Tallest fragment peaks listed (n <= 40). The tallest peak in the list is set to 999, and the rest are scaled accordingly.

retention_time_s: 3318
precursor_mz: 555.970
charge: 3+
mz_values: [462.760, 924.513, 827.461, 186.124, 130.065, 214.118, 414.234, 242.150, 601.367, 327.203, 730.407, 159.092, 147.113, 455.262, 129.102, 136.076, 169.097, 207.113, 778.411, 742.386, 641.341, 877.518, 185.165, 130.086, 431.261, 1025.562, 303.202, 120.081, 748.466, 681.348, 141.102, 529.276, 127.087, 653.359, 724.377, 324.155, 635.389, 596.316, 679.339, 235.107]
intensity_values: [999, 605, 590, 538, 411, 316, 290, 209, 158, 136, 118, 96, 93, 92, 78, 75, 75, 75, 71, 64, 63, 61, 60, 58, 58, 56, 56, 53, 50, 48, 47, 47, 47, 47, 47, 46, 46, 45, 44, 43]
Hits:
#1 NVLQWTPPEGLQGVK [99%]
PTMs: none
Explained intensity: 79%
Bond coverage: 11 of 14
Protein: Interleukin-20 receptor subunit alpha (IL20RA, Q9UHF4)
Position in protein: 52-66
Organism: Homo sapiens
Order taken from the database: N1-V2, G10-L11, G13-V14
Peaks accounted for:
mz,ion
129.102,y1-H2O
130.086,y1-NH3
147.113,y1
159.092,Imm-W
186.124,a2
214.118,b2
242.150,internal-LQ
303.202,y3
324.155,internal-PPE
327.203,b3
414.234,y8++
431.261,y4
455.262,b4
462.760,y9++
529.276,internal-LQWT
601.367,y6
641.341,b5
724.377,b6-H2O
730.407,y7
742.386,b6
827.461,y8
924.513,y9
1025.562,y10

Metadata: The origin of the sample is Homo sapiens. Proteolysis was carried out with trypsin. Fragmentation type: HCD.